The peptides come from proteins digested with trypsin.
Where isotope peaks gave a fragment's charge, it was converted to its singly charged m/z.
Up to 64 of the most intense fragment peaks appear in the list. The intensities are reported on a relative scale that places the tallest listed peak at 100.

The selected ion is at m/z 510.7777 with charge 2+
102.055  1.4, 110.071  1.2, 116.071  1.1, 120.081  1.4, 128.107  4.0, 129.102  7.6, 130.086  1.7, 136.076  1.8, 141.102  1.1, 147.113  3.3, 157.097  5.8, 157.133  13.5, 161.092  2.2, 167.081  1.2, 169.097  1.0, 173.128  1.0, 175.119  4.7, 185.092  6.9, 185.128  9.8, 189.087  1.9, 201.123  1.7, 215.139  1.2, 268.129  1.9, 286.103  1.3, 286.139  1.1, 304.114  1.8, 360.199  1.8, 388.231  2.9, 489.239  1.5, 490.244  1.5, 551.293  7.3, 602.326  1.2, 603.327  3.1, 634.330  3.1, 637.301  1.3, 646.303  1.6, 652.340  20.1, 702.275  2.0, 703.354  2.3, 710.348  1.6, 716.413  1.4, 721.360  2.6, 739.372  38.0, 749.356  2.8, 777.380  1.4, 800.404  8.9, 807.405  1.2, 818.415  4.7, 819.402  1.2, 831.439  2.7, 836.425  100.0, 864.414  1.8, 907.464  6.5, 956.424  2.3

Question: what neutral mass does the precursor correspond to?
Taking the proton mass 1.00728 off the m/z and then multiplying by 2 gives 1019.541 Da.

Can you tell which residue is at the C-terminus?
R, arginine.

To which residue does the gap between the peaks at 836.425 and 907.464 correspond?
For a gap of 71.039, the match is alanine (A), with residue mass 71.037.

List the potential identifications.
  IAPSTYNVR [confident, 99%]

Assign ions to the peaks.
| m/z | ion |
|---|---|
| 175.12 | y1 |
| 388.23 | y3 |
| 551.29 | y4 |
| 652.34 | y5 |
| 739.37 | y6 |
| 836.43 | y7 |
| 907.46 | y8 |
| 185.13 | b2 |
| 634.33 | y5-H2O |
| 721.36 | y6-H2O |
| 818.42 | y7-H2O |
| 819.40 | y7-NH3 |
| 157.13 | a2 |
| 141.10 | int AP-CO |
| 157.10 | int PS-CO |
| 161.09 | int ST-CO |
| 167.08 | int PS-H2O |
| 169.10 | int AP |
| 185.09 | int PS |
| 189.09 | int ST |
| 268.13 | int PST-H2O |
| 286.14 | int PST |
| 136.08 | imm Y |

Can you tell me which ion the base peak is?
Peak at m/z 836.425, assigned y7: the last 7 residues (PSTYNVR), charge 1+.

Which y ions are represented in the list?
y1, y3, y4, y5, y6, y7 and y8.

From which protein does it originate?
Uncharacterized protein LOC104230625 isoform X1 (LOC104230625, A0A1U7X5N1, Nicotiana sylvestris), residues 752 to 760; the same sequence is also encoded elsewhere (other genes: 2).

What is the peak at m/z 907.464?
The peak at m/z 907.464 belongs to y8, i.e. the last 8 residues (APSTYNVR), charge 1+.